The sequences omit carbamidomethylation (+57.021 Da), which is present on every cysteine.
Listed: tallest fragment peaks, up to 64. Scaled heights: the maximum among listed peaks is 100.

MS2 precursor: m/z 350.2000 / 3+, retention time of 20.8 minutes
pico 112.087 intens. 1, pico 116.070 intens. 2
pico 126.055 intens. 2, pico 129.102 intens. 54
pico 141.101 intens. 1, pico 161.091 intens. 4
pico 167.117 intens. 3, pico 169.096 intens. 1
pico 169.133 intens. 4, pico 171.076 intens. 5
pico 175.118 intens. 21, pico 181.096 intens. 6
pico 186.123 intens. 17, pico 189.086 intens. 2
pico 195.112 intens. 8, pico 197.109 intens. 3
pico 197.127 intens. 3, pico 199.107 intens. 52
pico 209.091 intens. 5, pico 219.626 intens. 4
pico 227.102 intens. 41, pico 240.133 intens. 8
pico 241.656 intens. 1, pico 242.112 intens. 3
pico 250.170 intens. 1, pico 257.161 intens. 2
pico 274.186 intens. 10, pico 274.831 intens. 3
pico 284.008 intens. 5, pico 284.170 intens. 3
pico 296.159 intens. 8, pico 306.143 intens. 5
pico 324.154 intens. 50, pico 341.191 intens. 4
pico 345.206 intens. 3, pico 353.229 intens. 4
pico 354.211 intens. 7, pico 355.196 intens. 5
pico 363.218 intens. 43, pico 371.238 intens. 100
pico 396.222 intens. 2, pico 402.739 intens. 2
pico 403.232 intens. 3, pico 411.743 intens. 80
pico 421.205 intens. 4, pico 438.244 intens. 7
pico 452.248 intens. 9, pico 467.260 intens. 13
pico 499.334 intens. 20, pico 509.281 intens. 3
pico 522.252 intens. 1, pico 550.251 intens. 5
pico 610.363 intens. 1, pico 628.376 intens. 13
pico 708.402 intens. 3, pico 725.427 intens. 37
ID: PEPPEKPVR (0.90)
Mods: none
Elemental formula: C47H77N13O14
Mass error: +6.5 ppm
Intensity explained: 83%
Protein match: Bridging integrator 2 (BIN2, Q9UBW5)
Residues the ladder does not order: P1-E2
Peak identities: [(175.118, "y1"), (274.186, "y2"), (371.238, "y3"), (186.123, "y3++"), (499.334, "y4"), (250.170, "y4++"), (628.376, "y5"), (725.427, "y6"), (363.218, "y6++"), (411.743, "y7++"), (274.831, "y7+++"), (227.102, "b2"), (324.154, "b3"), (421.205, "b4"), (550.251, "b5"), (257.161, "y2-NH3"), (353.229, "y3-H2O"), (354.211, "y3-NH3"), (241.656, "y4-NH3++"), (610.363, "y5-H2O"), (708.402, "y6-NH3"), (402.739, "y7-H2O++"), (403.232, "y7-NH3++"), (467.260, "y8-H2O++"), (209.091, "b2-H2O"), (306.143, "b3-H2O"), (199.107, "a2"), (296.159, "a3"), (522.252, "a5"), (167.117, "internal PP-CO"), (169.133, "internal PV-CO"), (195.112, "internal PP"), (197.127, "internal PV"), (355.196, "internal PEK"), (452.248, "internal PPEK"), (112.087, "imm. R-NH3")]

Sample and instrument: The specimen is from Homo sapiens. MS/MS fragmentation: HCD.